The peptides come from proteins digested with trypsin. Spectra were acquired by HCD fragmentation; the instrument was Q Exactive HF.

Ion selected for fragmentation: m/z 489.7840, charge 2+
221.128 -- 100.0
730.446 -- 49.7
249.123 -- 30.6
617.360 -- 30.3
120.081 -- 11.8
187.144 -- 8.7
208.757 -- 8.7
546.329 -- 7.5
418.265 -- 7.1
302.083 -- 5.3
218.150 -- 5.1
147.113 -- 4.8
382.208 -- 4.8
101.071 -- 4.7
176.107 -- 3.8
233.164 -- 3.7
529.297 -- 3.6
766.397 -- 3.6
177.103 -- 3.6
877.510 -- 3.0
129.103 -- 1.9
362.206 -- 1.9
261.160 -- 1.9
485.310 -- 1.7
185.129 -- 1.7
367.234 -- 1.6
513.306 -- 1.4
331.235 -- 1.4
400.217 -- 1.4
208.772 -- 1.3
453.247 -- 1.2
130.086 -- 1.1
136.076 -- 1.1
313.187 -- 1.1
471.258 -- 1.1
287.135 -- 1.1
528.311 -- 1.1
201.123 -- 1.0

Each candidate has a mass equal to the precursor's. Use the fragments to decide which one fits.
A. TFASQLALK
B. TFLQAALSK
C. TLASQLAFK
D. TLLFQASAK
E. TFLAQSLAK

The peptide is TFLAQSLAK (E). For the b and y ions, the match counts are 5 for A, 7 for B, 2 for C, 3 for D and 10 for E.

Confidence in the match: 0.99
Assignments: 101.071 is imm. Q, 120.081 is imm. F, 129.103 is y1-H2O, 130.086 is y1-NH3, 147.113 is y1, 185.129 is int. LA, 201.123 is y2-NH3, 218.150 is y2, 221.128 is a2, 233.164 is int. FL-CO, 249.123 is b2, 261.160 is int. FL, 287.135 is int. AQS, 313.187 is int. LAQ, 331.235 is y3, 362.206 is b3, 400.217 is int. LAQS, 418.265 is y4, 528.311 is y5-H2O, 529.297 is y5-NH3, 546.329 is y5, 617.360 is y6, 730.446 is y7, 877.510 is y8